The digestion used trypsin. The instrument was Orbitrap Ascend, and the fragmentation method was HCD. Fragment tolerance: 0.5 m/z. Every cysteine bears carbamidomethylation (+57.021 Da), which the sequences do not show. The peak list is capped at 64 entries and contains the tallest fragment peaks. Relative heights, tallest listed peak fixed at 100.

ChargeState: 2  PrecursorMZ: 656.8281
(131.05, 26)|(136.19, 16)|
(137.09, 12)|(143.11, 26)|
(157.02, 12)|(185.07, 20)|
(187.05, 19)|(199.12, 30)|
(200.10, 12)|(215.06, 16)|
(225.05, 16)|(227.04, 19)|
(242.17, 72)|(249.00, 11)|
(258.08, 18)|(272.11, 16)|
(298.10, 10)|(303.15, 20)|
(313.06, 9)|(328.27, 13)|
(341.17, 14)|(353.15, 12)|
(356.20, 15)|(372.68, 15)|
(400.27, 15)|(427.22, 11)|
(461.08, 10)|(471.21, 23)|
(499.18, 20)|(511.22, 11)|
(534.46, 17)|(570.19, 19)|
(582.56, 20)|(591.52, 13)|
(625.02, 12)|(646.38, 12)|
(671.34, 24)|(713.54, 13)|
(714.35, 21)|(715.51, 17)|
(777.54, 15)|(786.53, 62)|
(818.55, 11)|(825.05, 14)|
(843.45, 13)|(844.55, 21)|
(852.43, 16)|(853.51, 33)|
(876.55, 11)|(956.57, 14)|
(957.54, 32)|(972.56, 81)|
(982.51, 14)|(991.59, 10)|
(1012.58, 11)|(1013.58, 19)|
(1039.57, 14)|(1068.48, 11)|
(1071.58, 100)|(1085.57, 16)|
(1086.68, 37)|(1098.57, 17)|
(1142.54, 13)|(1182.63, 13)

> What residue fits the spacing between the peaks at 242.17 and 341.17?
Measured gap 99.00 versus residue mass 99.07: a match to valine (V).

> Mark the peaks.
185.07 (y1), 499.18 (y4), 570.19 (y5), 671.34 (y6), 786.53 (y7), 972.56 (y8), 1071.58 (y9), 242.17 (b2), 341.17 (b3), 225.05 (b2-NH3), 853.51 (b8-H2O), 982.51 (b9-NH3)

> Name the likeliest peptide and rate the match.
LQVWDTAGQER[Label:13C(6)15N(4)] (0.99)